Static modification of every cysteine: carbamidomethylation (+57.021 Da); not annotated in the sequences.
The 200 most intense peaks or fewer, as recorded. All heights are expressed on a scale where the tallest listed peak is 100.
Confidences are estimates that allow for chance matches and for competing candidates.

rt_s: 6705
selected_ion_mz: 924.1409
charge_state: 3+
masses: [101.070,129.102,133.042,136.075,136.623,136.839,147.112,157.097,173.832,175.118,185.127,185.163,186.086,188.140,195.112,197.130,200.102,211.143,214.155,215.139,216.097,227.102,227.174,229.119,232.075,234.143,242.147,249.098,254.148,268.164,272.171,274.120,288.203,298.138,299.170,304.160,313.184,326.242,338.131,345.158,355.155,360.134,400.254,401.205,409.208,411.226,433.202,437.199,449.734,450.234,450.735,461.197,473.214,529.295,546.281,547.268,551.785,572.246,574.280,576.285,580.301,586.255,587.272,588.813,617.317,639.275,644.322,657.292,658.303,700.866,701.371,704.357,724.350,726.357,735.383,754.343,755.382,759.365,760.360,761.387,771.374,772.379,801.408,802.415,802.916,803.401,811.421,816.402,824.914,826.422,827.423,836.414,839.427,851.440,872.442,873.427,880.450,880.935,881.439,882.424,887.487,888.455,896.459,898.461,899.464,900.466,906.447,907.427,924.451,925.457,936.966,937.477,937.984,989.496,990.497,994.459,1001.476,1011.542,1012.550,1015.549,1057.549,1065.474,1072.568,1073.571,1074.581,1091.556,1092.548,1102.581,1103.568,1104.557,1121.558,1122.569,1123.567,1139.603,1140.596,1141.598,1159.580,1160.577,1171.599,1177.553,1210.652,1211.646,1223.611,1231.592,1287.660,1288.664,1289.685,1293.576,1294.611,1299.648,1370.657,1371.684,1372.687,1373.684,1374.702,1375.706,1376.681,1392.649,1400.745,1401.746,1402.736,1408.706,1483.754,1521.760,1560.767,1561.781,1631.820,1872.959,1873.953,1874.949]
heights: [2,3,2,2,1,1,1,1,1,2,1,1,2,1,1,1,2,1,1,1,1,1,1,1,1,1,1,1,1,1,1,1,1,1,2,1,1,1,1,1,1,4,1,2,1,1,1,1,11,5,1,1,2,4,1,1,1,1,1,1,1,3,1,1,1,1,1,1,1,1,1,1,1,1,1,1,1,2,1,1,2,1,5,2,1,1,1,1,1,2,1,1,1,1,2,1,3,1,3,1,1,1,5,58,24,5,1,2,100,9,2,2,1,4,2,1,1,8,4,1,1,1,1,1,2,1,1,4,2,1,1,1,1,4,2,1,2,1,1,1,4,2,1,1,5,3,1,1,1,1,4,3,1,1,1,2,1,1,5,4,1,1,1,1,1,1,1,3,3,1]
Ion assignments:
175.118 → y(1) +R
304.160 → y(2) +E
433.202 → y(3) +E
546.281 → y(4) +L
617.317 → y(5) +A
704.357 → y(6) +S
801.408 → y(7) +P
401.205 → y(7)^2
898.461 → y(8) +P
449.734 → y(8)^2
1011.542 → y(9) +L
1139.603 → y(10) +Q
1210.652 → y(11) +A
1370.657 → y(12) +C
1483.754 → y(13) +I
1121.558 → y(20)^2
400.254 → b(4)
529.295 → b(5) +E
755.382 → b(7) +PE
826.422 → b(8) +A
989.496 → b(9) +Y
1102.581 → b(10) +L
551.785 → b(10)^2
1159.580 → b(11) +G
580.301 → b(11)^2
1287.660 → b(12) +Q
644.322 → b(12)^2
1400.745 → b(13) +I
700.866 → b(13)^2
1560.767 → b(14) +C
1631.820 → b(15) +A
816.402 → b(15)^2
880.450 → b(16)^2 +Q
1872.959 → b(17) +L
936.966 → b(17)^2
881.439 → y(8)-NH3
1122.569 → y(10)-NH3
1177.553 → y(21)-NH3^2
1104.557 → b(21)-NH3^2
1074.581 → a(10)
185.127 → int. AL
186.086 → int. GQ
195.112 → int. PP
200.102 → int. AQ
211.143 → int. LP
214.155 → int. QI-CO
227.102 → int. EP
232.075 → int. CA
242.147 → int. QI
274.120 → int. IC
298.138 → int. PEA
299.170 → int. LGQ
313.184 → int. AQL
345.158 → int. ICA
360.134 → int. CAQ
473.214 → int. QICA
101.070 → Imm-Q
133.042 → Imm-C(cam)
136.075 → Imm-Y
450.234 → y(8)^2 13C
450.735 → y(8)^2 13C2
701.371 → b(13)^2 13C
802.415 → y(7) 13C
827.423 → b(8) 13C
899.464 → y(8) 13C
900.466 → y(8) 13C2
990.497 → b(9) 13C
1012.550 → y(9) 13C
1123.567 → y(10)-NH3 13C
1160.577 → b(11) 13C
1211.646 → y(11) 13C
1288.664 → b(12) 13C
1401.746 → b(13) 13C
1561.781 → b(14) 13C
1873.953 → b(17) 13C
1874.949 → b(17) 13C2
Candidate sequences: {"KTGIEPEAYLGQICAQLPPSALEER": "99%"}
Formula: C121H196N32O40S
Error: +0.1 ppm
Share of listed intensity explained: 55%
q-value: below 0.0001
Residues whose order the peaks leave open: K1-I4, P6-E7

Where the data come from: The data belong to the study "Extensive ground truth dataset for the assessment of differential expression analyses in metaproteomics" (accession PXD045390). The enzyme used for digestion was trypsin. The mass spectrometer used was Orbitrap Exploris 480, with HCD as the fragmentation method.